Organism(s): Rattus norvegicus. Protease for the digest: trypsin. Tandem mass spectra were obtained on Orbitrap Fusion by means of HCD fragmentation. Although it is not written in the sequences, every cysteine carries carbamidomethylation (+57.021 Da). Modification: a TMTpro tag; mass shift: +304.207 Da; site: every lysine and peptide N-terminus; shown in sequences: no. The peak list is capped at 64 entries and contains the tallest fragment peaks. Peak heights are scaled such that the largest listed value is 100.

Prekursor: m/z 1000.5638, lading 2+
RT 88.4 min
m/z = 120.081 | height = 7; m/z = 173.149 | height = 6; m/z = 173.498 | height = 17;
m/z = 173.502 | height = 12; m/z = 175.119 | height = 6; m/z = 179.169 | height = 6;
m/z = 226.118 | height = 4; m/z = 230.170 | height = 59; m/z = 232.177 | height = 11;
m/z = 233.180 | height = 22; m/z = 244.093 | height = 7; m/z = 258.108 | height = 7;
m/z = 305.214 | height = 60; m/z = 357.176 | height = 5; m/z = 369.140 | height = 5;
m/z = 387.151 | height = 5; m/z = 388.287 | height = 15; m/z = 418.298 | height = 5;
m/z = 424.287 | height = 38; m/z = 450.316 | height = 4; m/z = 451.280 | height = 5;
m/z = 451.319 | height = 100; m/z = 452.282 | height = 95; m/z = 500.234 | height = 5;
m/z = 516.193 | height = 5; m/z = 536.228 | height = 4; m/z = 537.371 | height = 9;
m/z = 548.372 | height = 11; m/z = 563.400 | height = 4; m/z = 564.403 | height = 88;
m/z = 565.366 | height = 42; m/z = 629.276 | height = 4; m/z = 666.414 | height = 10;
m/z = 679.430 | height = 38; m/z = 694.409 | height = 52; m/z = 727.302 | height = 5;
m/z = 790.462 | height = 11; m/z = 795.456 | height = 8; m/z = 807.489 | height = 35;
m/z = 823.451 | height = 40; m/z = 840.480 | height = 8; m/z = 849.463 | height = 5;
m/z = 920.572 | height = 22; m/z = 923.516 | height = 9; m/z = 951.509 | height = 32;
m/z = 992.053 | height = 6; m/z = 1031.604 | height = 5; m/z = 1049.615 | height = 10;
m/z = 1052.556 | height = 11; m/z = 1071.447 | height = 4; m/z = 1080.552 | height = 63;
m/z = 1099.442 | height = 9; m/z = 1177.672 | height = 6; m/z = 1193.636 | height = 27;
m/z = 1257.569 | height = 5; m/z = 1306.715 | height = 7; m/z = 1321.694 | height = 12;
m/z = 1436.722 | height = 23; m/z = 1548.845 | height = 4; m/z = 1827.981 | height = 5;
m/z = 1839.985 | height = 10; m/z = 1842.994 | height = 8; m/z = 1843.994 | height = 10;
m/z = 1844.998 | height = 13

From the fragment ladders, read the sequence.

Precursor at m/z 1000.5638 and 2+, hence neutral mass 1999.113 Da.

y series, C-terminal residue first, counted from water plus a proton (19.018):
y1 451.319: +432.301 = K(+304.21)
y2 564.403: +113.084 = L/I
y3 679.430: +115.027 = D
y4 807.489: +128.059 = Q
y5 920.572: +113.083 = L/I
y6 1049.615: +129.043 = E
y7 1177.672: +128.057 = Q
y8 1306.715: +129.043 = E
y10 1548.845: +242.130 = a gap (could be E + L/I, in either order)
Step from the last y ion to MH+: 451.28 = F with the terminal +304.21

Here is the b series, read from the N-terminus and starting from a proton (1.007):
b1 452.282: +451.275 = F with the terminal +304.21
b2 565.366: +113.084 = L/I
b3 694.409: +129.043 = E
b4 823.451: +129.042 = E
b5 951.509: +128.058 = Q
b6 1080.552: +129.043 = E
b7 1193.636: +113.084 = L/I
b8 1321.694: +128.058 = Q
b9 1436.722: +115.028 = D
Final b -> MH+ less water: 545.39 = a gap (could be K(+304.21) + L/I, in either order)

With a calculated mass of 1999.112 Da, FLEEQEIQDLK is the matched peptide. These steps cannot tell L from I.

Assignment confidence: 0.99
Ion assignments: 451.319 (y1), 452.282 (b1), 564.403 (y2), 1080.552 (b6), 305.214 (tag ion), 694.409 (b3), 565.366 (b2), 823.451 (b4), 424.287 (a1), 679.430 (y3), 807.489 (y4), 951.509 (b5), 1193.636 (b7), 1436.722 (b9), 920.572 (y5), 1321.694 (b8), 790.462 (y4-NH3), 1052.556 (a6), 1049.615 (y6), 666.414 (a3), 537.371 (a2), 923.516 (a5), 795.456 (a4), 120.081 (imm F), 258.108 (int(EQ)), 1306.715 (y8), 244.093 (int(QD)), 992.053 (precursor-NH3++), 1177.672 (y7), 369.140 (int(EEQ-H2O)), 516.193 (int(EEQE)), 500.234 (int(LEEQ)), 1031.604 (y6-H2O), 387.151 (int(EEQ)), 357.176 (int(IQD)), 1548.845 (y10)